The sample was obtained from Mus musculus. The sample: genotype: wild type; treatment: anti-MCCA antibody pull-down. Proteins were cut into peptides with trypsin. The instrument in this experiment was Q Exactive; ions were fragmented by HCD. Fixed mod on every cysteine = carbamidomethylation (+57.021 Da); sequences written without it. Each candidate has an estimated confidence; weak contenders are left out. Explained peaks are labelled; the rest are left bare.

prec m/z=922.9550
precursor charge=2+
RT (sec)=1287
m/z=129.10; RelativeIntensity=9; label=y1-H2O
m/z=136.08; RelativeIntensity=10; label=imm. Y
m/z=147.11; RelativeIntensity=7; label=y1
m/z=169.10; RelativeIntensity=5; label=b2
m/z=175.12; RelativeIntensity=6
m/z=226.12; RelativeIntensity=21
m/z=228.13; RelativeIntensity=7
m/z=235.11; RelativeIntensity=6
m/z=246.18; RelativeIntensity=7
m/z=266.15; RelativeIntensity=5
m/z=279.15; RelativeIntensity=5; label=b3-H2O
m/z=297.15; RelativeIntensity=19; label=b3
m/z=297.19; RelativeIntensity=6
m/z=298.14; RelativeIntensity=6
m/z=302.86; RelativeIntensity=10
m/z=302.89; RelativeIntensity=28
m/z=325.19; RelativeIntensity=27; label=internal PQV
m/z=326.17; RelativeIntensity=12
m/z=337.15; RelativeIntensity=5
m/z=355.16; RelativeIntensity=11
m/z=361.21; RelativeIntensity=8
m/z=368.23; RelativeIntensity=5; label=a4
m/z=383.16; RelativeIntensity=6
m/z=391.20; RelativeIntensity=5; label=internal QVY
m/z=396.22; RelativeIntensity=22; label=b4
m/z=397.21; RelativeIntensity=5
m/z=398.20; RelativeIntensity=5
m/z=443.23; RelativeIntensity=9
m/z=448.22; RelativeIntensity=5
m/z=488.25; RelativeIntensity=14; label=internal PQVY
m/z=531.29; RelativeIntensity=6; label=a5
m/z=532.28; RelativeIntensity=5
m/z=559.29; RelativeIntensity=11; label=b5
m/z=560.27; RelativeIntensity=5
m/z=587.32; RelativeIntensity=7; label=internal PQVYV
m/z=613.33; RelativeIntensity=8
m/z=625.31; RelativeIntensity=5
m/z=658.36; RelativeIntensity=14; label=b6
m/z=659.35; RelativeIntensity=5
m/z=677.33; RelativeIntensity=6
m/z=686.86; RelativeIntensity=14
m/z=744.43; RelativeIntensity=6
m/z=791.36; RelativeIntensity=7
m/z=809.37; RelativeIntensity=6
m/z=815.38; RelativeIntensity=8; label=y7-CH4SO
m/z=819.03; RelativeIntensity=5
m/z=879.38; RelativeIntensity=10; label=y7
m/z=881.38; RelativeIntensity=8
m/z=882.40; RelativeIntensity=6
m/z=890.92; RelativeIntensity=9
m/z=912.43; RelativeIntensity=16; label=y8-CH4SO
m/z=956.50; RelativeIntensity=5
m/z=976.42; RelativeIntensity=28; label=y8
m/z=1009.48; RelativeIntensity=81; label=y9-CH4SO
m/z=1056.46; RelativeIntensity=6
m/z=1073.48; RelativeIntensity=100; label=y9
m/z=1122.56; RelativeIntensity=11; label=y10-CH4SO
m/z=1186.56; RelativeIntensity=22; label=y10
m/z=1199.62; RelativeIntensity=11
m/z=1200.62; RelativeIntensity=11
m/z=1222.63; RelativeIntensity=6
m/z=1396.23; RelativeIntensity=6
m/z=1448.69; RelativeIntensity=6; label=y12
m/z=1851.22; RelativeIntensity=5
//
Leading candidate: APQVYVLPPPEEEM[Oxidation]TK at M+1
Probability correct: 0.90
Runners-up: none
Matched intensity: 59%
Neutral mass: 1843.895 Da (M+1 peak)
Residues whose order the peaks leave open: A1-P2, P10-T15